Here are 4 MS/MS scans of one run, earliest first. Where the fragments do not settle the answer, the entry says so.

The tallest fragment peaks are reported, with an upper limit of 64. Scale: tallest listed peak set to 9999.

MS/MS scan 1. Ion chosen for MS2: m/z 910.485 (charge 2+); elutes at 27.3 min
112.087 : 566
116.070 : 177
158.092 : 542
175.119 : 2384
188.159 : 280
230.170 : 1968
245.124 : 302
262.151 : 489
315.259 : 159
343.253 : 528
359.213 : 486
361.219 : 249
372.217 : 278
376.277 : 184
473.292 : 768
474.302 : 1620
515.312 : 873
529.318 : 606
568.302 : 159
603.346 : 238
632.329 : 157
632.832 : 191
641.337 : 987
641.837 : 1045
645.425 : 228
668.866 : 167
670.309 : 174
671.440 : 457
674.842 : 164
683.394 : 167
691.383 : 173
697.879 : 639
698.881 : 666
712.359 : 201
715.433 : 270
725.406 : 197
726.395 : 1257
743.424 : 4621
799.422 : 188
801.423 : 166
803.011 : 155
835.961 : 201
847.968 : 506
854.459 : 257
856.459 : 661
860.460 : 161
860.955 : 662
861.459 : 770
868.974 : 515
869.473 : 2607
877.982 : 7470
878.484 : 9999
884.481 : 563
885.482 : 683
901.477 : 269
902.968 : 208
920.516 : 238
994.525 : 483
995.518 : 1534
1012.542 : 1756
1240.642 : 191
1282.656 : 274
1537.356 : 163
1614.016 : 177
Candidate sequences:
#1 (tmt)-ERLDQPM(ox)TEIVSR picked at isotope +1 (high, 95%)
What each peak is:
112.087 : 566 [immonium R-NH3]
116.070 : 177 [none]
158.092 : 542 [y1-NH3]
175.119 : 2384 [y1]
188.159 : 280 [none]
230.170 : 1968 [tag ion]
245.124 : 302 [y2-NH3]
262.151 : 489 [y2]
315.259 : 159 [none]
343.253 : 528 [none]
359.213 : 486 [b1]
361.219 : 249 [y3]
372.217 : 278 [none]
376.277 : 184 [none]
473.292 : 768 [none]
474.302 : 1620 [y4]
515.312 : 873 [b2]
529.318 : 606 [none]
568.302 : 159 [none]
603.346 : 238 [y5]
632.329 : 157 [none]
632.832 : 191 [none]
641.337 : 987 [none]
641.837 : 1045 [none]
645.425 : 228 [none]
668.866 : 167 [none]
670.309 : 174 [none]
671.440 : 457 [none]
674.842 : 164 [none]
683.394 : 167 [none]
691.383 : 173 [none]
697.879 : 639 [none]
698.881 : 666 [none]
712.359 : 201 [none]
715.433 : 270 [a4]
725.406 : 197 [b4-H2O]
726.395 : 1257 [b4-NH3]
743.424 : 4621 [b4]
799.422 : 188 [none]
801.423 : 166 [none]
803.011 : 155 [none]
835.961 : 201 [none]
847.968 : 506 [none]
854.459 : 257 [b5-NH3]
856.459 : 661 [none]
860.460 : 161 [none]
860.955 : 662 [none]
861.459 : 770 [none]
868.974 : 515 [none]
869.473 : 2607 [none]
877.982 : 7470 [parent-CH4SO 2+]
878.484 : 9999 [parent-CH4SO 2+ M+1]
884.481 : 563 [y8-CH4SO]
885.482 : 683 [y8-CH4SO M+1]
901.477 : 269 [parent-NH3 2+]
902.968 : 208 [none]
920.516 : 238 [none]
994.525 : 483 [none]
995.518 : 1534 [none]
1012.542 : 1756 [y9-CH4SO]
1240.642 : 191 [none]
1282.656 : 274 [none]
1537.356 : 163 [none]
1614.016 : 177 [none]

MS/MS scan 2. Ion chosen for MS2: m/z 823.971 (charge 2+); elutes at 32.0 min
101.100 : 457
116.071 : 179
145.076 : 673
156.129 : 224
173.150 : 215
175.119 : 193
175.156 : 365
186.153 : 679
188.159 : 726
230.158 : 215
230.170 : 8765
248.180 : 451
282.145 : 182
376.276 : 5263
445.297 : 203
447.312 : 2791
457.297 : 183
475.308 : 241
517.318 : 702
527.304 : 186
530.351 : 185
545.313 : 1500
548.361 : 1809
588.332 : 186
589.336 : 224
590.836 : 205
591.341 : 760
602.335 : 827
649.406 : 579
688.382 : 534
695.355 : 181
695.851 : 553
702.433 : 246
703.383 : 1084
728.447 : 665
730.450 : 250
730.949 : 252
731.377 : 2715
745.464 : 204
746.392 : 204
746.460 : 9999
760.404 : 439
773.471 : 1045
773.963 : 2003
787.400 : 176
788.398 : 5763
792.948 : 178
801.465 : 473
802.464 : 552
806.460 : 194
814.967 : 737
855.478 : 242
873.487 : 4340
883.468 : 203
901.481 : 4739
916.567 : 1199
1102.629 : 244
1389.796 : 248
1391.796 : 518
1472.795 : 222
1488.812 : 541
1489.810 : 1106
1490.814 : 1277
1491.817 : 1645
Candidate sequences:
#1 (tmt)-SK(succ)GEGIPTTAK(tmt) (high, 90%)
What each peak is:
101.100 : 457 [none]
116.071 : 179 [none]
145.076 : 673 [none]
156.129 : 224 [none]
173.150 : 215 [none]
175.119 : 193 [none]
175.156 : 365 [none]
186.153 : 679 [none]
188.159 : 726 [none]
230.158 : 215 [none]
230.170 : 8765 [tag ion]
248.180 : 451 [none]
282.145 : 182 [none]
376.276 : 5263 [y1]
445.297 : 203 [none]
447.312 : 2791 [y2]
457.297 : 183 [none]
475.308 : 241 [none]
517.318 : 702 [a2]
527.304 : 186 [b2-H2O]
530.351 : 185 [y3-H2O]
545.313 : 1500 [b2]
548.361 : 1809 [y3]
588.332 : 186 [none]
589.336 : 224 [none]
590.836 : 205 [none]
591.341 : 760 [none]
602.335 : 827 [b3]
649.406 : 579 [y4]
688.382 : 534 [none]
695.355 : 181 [none]
695.851 : 553 [none]
702.433 : 246 [none]
703.383 : 1084 [a4]
728.447 : 665 [y5-H2O]
730.450 : 250 [none]
730.949 : 252 [none]
731.377 : 2715 [b4]
745.464 : 204 [none]
746.392 : 204 [none]
746.460 : 9999 [y5]
760.404 : 439 [a5]
773.471 : 1045 [none]
773.963 : 2003 [none]
787.400 : 176 [none]
788.398 : 5763 [b5]
792.948 : 178 [none]
801.465 : 473 [none]
802.464 : 552 [none]
806.460 : 194 [none]
814.967 : 737 [parent-H2O 2+]
855.478 : 242 [none]
873.487 : 4340 [a6]
883.468 : 203 [b6-H2O]
901.481 : 4739 [b6]
916.567 : 1199 [y7]
1102.629 : 244 [y9]
1389.796 : 248 [none]
1391.796 : 518 [none]
1472.795 : 222 [none]
1488.812 : 541 [none]
1489.810 : 1106 [none]
1490.814 : 1277 [none]
1491.817 : 1645 [none]

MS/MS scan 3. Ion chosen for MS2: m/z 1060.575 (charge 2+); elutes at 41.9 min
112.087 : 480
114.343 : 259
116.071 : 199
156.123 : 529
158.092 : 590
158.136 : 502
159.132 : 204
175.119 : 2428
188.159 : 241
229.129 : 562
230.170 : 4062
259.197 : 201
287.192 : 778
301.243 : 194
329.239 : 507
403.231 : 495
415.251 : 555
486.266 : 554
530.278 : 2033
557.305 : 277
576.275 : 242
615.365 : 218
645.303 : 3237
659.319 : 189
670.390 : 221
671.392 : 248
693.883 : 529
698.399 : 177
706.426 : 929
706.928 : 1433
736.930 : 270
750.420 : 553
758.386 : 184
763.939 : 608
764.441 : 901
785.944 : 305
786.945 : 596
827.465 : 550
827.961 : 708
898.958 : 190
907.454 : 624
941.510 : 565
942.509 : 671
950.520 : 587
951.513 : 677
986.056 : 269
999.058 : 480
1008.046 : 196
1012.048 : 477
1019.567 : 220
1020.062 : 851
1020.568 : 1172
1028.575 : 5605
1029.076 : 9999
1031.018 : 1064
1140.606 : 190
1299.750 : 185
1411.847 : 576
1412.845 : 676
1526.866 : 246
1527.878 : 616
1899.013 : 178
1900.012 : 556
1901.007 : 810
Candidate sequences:
#1 (tmt)-GQDDLK(tmt)E(me)QLAM(ox)VER (high, 85%)
What each peak is:
112.087 : 480 [immonium R-NH3]
114.343 : 259 [none]
116.071 : 199 [none]
156.123 : 529 [none]
158.092 : 590 [y1-NH3]
158.136 : 502 [none]
159.132 : 204 [none]
175.119 : 2428 [y1]
188.159 : 241 [none]
229.129 : 562 [none]
230.170 : 4062 [tag ion]
259.197 : 201 [a1]
287.192 : 778 [b1]
301.243 : 194 [none]
329.239 : 507 [none]
403.231 : 495 [y3]
415.251 : 555 [b2]
486.266 : 554 [y4-CH4SO]
530.278 : 2033 [b3]
557.305 : 277 [y5-CH4SO]
576.275 : 242 [none]
615.365 : 218 [none]
645.303 : 3237 [b4]
659.319 : 189 [none]
670.390 : 221 [y6-CH4SO]
671.392 : 248 [none]
693.883 : 529 [b8 2+]
698.399 : 177 [none]
706.426 : 929 [none]
706.928 : 1433 [none]
736.930 : 270 [none]
750.420 : 553 [b9 2+]
758.386 : 184 [b5]
763.939 : 608 [none]
764.441 : 901 [none]
785.944 : 305 [b10 2+]
786.945 : 596 [none]
827.465 : 550 [none]
827.961 : 708 [none]
898.958 : 190 [none]
907.454 : 624 [none]
941.510 : 565 [y8-CH4SO]
942.509 : 671 [y8-CH4SO M+1]
950.520 : 587 [none]
951.513 : 677 [none]
986.056 : 269 [none]
999.058 : 480 [none]
1008.046 : 196 [none]
1012.048 : 477 [none]
1019.567 : 220 [none]
1020.062 : 851 [none]
1020.568 : 1172 [none]
1028.575 : 5605 [parent-CH4SO 2+]
1029.076 : 9999 [parent-CH4SO 2+ M+1]
1031.018 : 1064 [none]
1140.606 : 190 [none]
1299.750 : 185 [none]
1411.847 : 576 [y10-CH4SO]
1412.845 : 676 [y10-CH4SO M+1]
1526.866 : 246 [y11-CH4SO]
1527.878 : 616 [none]
1899.013 : 178 [none]
1900.012 : 556 [none]
1901.007 : 810 [none]

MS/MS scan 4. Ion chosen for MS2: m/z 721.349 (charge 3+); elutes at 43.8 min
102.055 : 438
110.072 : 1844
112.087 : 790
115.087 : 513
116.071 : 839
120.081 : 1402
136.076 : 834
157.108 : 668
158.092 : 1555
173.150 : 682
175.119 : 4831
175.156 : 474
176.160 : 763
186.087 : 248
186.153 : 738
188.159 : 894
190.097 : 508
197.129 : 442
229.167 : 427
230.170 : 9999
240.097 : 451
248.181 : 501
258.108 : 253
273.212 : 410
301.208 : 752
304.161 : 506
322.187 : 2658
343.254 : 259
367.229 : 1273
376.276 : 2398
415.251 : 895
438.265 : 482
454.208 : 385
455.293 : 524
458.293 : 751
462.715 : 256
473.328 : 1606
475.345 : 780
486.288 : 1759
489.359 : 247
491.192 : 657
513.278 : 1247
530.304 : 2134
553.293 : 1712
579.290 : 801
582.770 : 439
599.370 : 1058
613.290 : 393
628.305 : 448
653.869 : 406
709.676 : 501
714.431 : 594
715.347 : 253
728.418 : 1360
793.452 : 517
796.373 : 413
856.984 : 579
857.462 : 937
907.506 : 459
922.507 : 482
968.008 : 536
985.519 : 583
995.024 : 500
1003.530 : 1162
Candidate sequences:
#1 (tmt)-HADSVAELGEQIDNLQR + a calcium ion in place of two protons (+37.947 Da) (site open) (low, 40%)
What each peak is:
102.055 : 438 [immonium E]
110.072 : 1844 [immonium H]
112.087 : 790 [immonium R-NH3]
115.087 : 513 [none]
116.071 : 839 [none]
120.081 : 1402 [none]
136.076 : 834 [none]
157.108 : 668 [y1-H2O]
158.092 : 1555 [y1-NH3]
173.150 : 682 [none]
175.119 : 4831 [y1]
175.156 : 474 [none]
176.160 : 763 [none]
186.087 : 248 [none]
186.153 : 738 [none]
188.159 : 894 [none]
190.097 : 508 [none]
197.129 : 442 [none]
229.167 : 427 [none]
230.170 : 9999 [tag ion]
240.097 : 451 [none]
248.181 : 501 [none]
258.108 : 253 [none]
273.212 : 410 [none]
301.208 : 752 [none]
304.161 : 506 [none]
322.187 : 2658 [none]
343.254 : 259 [none]
367.229 : 1273 [b1]
376.276 : 2398 [none]
415.251 : 895 [none]
438.265 : 482 [b2]
454.208 : 385 [none]
455.293 : 524 [none]
458.293 : 751 [none]
462.715 : 256 [y7 2+]
473.328 : 1606 [none]
475.345 : 780 [none]
486.288 : 1759 [none]
489.359 : 247 [none]
491.192 : 657 [none]
513.278 : 1247 [y4-NH3]
530.304 : 2134 [y4]
553.293 : 1712 [b3]
579.290 : 801 [none]
582.770 : 439 [none]
599.370 : 1058 [none]
613.290 : 393 [none]
628.305 : 448 [none]
653.869 : 406 [none]
709.676 : 501 [none]
714.431 : 594 [none]
715.347 : 253 [parent-H2O 3+]
728.418 : 1360 [none]
793.452 : 517 [none]
796.373 : 413 [none]
856.984 : 579 [none]
857.462 : 937 [none]
907.506 : 459 [none]
922.507 : 482 [none]
968.008 : 536 [none]
985.519 : 583 [none]
995.024 : 500 [none]
1003.530 : 1162 [none]

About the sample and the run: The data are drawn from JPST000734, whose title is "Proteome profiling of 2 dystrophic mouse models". The sample was prepared from Mus musculus. Conditions of this sample: strain: C57BL/6 background; material: tibialis anterior muscle; health: mixed: healthy and Duchenne muscular dystrophy models; multiplexed genotypes: wild type, mdx, mdx52 (3 mice each); fraction: IEF fraction 50. The proteins underwent trypsin digestion. The fragmentation method was HCD, and the measurements were made on Q Exactive.